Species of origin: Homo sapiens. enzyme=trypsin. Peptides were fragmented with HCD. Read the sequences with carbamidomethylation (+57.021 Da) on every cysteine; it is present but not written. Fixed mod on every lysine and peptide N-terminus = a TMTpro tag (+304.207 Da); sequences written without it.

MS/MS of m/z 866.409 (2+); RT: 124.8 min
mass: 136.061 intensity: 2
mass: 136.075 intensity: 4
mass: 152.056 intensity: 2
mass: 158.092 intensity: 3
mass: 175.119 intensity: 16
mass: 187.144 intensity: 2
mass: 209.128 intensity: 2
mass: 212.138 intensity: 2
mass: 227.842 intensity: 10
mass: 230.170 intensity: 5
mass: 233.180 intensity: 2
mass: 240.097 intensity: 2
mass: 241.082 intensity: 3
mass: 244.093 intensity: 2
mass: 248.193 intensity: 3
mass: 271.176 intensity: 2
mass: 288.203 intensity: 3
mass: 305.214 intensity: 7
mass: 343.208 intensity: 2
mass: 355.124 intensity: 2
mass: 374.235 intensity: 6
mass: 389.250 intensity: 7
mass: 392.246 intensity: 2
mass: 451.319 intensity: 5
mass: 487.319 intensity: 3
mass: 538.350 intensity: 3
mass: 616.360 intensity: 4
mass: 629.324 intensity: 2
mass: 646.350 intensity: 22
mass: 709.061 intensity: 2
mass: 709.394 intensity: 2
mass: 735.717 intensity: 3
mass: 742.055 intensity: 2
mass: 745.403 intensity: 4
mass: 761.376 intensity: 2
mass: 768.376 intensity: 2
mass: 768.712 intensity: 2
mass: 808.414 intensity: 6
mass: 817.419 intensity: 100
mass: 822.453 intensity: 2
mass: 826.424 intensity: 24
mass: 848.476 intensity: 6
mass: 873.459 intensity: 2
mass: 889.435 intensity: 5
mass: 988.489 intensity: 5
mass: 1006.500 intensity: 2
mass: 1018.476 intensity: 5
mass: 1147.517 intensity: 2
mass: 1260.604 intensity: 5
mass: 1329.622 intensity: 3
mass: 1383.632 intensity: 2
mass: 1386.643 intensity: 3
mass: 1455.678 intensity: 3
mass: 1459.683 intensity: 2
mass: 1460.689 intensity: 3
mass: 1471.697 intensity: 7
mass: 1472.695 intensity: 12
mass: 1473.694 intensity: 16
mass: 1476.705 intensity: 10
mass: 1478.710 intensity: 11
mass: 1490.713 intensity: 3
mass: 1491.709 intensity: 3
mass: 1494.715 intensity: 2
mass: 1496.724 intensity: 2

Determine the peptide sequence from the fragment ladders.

With m/z 866.409 and charge 2+, the precursor has a neutral mass of 1730.803 Da.

In the y series, reading runs from the C-terminus and begins at water plus a proton (19.018):
y1 175.119: +156.101 = R
y2 288.203: +113.084 = L/I
y3 389.250: +101.047 = T
y5 646.350: +257.100 = possibly A + W, or C(+57.02) + P, or E + Q (order not shown)
y6 761.376: +115.026 = D
y7 889.435: +128.059 = Q
y8 1018.476: +129.041 = E
y9 1147.517: +129.041 = E
y10 1260.604: +113.087 = L/I
Delta mass, final y ion to intact peptide (MH+): 471.21 = S(+79.97) with the terminal +304.21

Sequence with mass gaps: S[+79.9663]LEEQD(257.100 Da)TLR. Read L as L or I.

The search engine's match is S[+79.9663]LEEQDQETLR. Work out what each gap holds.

QE accounts for the 257.100 gap (calc. 257.101).
Whole peptide: calculated 1730.805 Da, measured 1730.803.

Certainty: very strong
Fragment annotation:
y1-NH3: 158.092
y1: 175.119
QD internal: 244.093
y2-NH3: 271.176
y2: 288.203
tag ion: 305.214
y3: 389.250
b2-H3PO4: 487.319
b3-H3PO4: 616.360
y5-NH3: 629.324
y5: 646.350
b4-H3PO4: 745.403
y6: 761.376
parent-H3PO4^2+: 817.419
b5-H3PO4: 873.459
y7: 889.435
b6-H3PO4: 988.489
y8: 1018.476
y9: 1147.517
y10: 1260.604